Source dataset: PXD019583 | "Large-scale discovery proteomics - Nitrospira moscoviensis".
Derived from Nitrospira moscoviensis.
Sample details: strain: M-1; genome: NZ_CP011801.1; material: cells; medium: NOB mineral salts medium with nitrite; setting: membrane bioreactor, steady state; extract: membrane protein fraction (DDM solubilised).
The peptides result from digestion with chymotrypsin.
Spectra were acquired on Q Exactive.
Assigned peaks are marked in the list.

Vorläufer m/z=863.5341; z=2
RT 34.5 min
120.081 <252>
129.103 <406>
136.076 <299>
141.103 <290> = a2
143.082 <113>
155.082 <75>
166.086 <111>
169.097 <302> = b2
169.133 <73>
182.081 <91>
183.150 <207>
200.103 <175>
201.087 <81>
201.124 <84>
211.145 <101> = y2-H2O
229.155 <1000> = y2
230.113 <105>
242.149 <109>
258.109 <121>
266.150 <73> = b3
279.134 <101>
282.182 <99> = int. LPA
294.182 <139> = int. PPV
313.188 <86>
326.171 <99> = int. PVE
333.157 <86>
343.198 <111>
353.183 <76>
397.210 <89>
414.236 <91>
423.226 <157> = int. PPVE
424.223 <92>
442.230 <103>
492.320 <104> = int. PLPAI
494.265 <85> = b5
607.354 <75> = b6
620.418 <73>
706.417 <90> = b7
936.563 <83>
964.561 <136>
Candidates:
1. APPVELVTAKPLPAIPL (confidence 90%)
Molecular formula: C83H140N18O21
Intensity explained: 43%
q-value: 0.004
Species: Nitrospira moscoviensis
Precursor neutral mass: 1725.054 Da
Specificity: one end was not made by the enzyme
Residues the ladder does not order: A1-P2, V4-E5, T8-I15, P16-L17